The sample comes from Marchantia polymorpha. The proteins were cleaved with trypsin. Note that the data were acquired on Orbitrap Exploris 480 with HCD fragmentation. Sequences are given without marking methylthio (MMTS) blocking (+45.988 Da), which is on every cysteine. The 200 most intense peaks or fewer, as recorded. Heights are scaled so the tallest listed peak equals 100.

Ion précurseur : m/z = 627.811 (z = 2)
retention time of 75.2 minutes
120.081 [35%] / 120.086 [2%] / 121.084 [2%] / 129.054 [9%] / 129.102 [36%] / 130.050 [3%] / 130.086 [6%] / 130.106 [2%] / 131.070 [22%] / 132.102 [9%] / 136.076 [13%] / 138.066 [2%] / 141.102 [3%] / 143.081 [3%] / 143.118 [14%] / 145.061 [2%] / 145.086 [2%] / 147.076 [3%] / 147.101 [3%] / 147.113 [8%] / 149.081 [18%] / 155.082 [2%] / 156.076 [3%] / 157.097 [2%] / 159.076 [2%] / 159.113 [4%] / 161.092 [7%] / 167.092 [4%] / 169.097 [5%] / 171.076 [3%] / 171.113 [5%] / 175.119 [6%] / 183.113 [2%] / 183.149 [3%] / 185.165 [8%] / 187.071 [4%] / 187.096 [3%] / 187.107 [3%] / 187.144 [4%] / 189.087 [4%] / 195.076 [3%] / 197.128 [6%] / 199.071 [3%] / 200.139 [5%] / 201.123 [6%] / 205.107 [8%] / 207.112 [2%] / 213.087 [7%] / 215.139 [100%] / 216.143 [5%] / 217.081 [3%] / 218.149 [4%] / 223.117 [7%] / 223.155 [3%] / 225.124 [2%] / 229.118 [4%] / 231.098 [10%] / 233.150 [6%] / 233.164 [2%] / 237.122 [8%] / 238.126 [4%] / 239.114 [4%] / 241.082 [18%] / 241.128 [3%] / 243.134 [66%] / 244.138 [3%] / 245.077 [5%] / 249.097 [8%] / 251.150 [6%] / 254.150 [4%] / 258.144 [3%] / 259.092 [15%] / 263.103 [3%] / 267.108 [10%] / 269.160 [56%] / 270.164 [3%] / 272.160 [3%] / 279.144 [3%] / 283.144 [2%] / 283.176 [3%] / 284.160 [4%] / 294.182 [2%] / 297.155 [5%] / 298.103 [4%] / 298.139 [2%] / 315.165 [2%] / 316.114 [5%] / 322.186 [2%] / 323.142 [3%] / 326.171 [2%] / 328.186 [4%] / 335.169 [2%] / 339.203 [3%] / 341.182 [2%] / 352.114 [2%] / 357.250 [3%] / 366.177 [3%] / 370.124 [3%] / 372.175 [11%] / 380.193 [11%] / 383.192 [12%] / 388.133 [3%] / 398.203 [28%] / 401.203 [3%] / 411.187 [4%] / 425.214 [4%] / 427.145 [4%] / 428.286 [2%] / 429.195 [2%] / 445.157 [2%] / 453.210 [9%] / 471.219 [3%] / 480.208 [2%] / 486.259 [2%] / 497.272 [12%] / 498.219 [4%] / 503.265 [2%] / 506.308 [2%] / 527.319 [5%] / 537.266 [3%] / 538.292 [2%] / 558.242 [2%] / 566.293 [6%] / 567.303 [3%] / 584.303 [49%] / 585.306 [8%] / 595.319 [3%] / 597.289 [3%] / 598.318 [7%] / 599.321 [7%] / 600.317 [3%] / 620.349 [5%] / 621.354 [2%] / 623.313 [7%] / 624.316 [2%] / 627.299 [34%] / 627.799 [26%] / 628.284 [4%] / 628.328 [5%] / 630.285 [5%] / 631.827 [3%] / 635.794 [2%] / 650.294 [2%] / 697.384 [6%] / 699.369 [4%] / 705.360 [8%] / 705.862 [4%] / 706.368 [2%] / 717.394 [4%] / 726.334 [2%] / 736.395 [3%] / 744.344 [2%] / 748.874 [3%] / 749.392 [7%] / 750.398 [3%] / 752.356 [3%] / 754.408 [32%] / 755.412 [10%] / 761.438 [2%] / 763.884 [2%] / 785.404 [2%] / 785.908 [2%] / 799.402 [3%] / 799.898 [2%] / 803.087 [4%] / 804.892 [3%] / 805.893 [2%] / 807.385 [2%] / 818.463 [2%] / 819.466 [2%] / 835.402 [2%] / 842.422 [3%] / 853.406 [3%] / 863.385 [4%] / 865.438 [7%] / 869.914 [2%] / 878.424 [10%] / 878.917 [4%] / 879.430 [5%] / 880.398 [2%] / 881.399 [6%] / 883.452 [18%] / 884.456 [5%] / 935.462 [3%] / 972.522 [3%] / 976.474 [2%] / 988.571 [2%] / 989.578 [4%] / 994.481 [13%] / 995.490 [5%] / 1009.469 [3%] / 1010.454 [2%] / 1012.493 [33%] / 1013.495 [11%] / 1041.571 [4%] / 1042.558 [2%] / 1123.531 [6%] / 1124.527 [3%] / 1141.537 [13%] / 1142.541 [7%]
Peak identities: y1 +L = 132.10, y2 +H = 269.16, y3 +E = 398.20, y4 +V = 497.27, y5 +S = 584.30, y6 +I = 697.38, y7 +G = 754.41, y8 +E = 883.45, y9 +E = 1012.49, y10 +E = 1141.54, b2 +LE = 243.13, b3 +E = 372.18, b5 +EG = 558.24, b10 = 1123.53, y2-H2O = 251.15, y3-H2O = 380.19, y5-H2O = 566.29, y7-H2O = 736.40, y8-H2O = 865.44, y9-H2O = 994.48, b2-H2O = 225.12, a2 = 215.14, int. GI-CO = 143.12, int. EG-CO = 159.08, int. SV-CO = 159.11, int. SV-H2O = 169.10, int. GI = 171.11, int. IS-H2O = 183.11, int. EG = 187.07, int. SV = 187.11, int. IS = 201.12, int. VE = 229.12, int. EE-CO = 231.10, int. EH-CO = 239.11, int. EE-H2O = 241.08, int. EH-H2O = 249.10, int. GIS = 258.14, int. EE = 259.09, int. EH = 267.11, int. EEG-H2O = 298.10, int. EEG = 316.11, int. VEH = 366.18, int. EEE-H2O = 370.12, int. EEE = 388.13, int. EEGI = 429.20, int. EEEG = 445.16, int. SVEH = 453.21, a2 isotope = 216.14, b2 isotope = 244.14, y2 isotope = 270.16, y5 isotope = 585.31, y7 isotope = 755.41, y8 isotope = 884.46, y9-H2O isotope = 995.49, y9 isotope = 1013.50, b10 isotope = 1124.53, y10 isotope = 1142.54
Likeliest peptide: LEEEGISVEHL
Certainty: 99%
Chemical formula: C54H87N13O21 | Calculated monoisotopic mass: 1253.6139 Da | Intensity explained: 51% | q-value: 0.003 | Species: Marchantia polymorpha